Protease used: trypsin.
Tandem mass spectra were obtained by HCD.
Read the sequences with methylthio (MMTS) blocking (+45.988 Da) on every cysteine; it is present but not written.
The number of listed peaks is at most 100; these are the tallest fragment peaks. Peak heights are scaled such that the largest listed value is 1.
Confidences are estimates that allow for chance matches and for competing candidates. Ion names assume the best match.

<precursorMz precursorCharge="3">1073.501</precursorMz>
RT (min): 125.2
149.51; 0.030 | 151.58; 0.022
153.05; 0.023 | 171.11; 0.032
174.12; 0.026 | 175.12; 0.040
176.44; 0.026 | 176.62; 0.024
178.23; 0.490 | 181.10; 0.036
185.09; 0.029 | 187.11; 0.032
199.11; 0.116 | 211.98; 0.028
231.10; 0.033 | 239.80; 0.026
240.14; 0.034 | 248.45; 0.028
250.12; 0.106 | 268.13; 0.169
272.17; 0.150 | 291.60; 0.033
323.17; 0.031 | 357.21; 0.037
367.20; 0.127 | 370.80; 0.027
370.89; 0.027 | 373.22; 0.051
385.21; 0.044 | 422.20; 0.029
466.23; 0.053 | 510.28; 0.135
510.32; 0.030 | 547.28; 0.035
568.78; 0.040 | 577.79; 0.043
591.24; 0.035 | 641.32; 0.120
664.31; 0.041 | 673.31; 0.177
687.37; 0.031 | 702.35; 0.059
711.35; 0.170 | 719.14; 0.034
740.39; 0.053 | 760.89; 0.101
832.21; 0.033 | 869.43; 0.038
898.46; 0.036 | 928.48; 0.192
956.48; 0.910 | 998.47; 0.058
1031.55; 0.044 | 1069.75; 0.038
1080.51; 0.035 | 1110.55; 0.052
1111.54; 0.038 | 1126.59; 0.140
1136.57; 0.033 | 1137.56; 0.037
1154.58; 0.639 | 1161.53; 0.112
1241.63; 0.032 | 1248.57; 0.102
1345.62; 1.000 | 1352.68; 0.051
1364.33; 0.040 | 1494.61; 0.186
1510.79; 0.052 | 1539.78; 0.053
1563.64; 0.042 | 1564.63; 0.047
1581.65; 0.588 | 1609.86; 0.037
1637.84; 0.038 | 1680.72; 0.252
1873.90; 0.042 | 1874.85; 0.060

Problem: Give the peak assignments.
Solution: 175.12 [y1] | 272.17 [y2] | 373.22 [y3] | 510.28 [y4] | 641.32 [y5] | 740.39 [y6] | 869.43 [y7] | 998.47 [y8] | 1161.53 [y9] | 1248.57 [y10] | 1345.62 [y11] | 673.31 [y11 2+] | 1494.61 [y12] | 1581.65 [y13] | 1680.72 [y14] | 231.10 [b2] | 956.48 [b9] | 1154.58 [b11] | 577.79 [b11 2+] | 1352.68 [b13] | 1637.84 [b16] | 664.31 [y11-H2O 2+] | 1563.64 [y13-H2O] | 1564.63 [y13-NH3] | 1136.57 [b11-H2O] | 568.78 [b11-H2O 2+] | 711.35 [b14-H2O 2+] | 760.89 [b15-H2O 2+] | 928.48 [a9] | 1126.59 [a11] | 1609.86 [a16] | 171.11 [int. PT-CO] | 181.10 [int. PT-H2O] | 185.09 [int. PS] | 187.11 [int. SV] | 199.11 [int. PT] | 385.21 [int. PTSV]

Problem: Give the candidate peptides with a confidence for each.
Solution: TEQSRPTGVPTPTSVVSCPSYEEVMHTPR [99%]

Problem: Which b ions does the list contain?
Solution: b2, b9, b11, b13 and b16.

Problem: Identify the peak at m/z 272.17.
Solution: The peak at m/z 272.17 is y2: the last 2 residues (PR), charge 1+.